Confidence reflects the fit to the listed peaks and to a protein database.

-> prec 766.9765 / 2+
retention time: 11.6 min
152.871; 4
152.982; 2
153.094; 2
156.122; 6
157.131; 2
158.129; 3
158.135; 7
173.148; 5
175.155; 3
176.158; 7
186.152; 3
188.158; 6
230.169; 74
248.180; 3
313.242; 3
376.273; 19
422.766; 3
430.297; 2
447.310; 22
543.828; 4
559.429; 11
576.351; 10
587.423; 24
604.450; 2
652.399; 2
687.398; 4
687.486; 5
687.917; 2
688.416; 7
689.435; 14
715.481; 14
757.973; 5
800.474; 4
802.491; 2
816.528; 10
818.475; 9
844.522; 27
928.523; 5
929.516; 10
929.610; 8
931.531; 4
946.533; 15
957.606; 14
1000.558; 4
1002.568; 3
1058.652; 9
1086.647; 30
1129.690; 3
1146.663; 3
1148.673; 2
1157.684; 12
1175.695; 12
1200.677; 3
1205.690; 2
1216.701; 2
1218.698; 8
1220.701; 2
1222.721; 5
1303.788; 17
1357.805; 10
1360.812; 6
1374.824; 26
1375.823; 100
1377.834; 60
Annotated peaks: y1 +K[+229.1629] 376.273, y2 +A 447.310, y3 +E 576.351, y4 +L 689.435, y5 +E 818.475, y6 +Q 946.533, b1 +[+229.1629]-K[+229.1629] 587.423, b2 +Q 715.481, b3 +E 844.522, b4 +L 957.606, b5 +E 1086.647, b5^2 543.828, b6 +A 1157.684, y6-H2O 928.523, a1 559.429, a2 687.486, a3 816.528, a4 929.610, a5 1058.652, a6 1129.690, p-H2O^2 757.973, whole tag 230.169
ID: [+229.1629]-K[+229.1629]QELEAK[+229.1629]
Match confidence: 0.99
Modifications: a TMT 6/10/11-plex tag on the N-terminus, a TMT 6/10/11-plex tag on K1 and a TMT 6/10/11-plex tag on K7 | Chemical formula: C60[13C]12H124N13[15N]3O19 | Error: -10.3 ppm

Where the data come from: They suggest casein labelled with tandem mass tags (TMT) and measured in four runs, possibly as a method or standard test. The digestion used trypsin. Peptides were fragmented with HCD.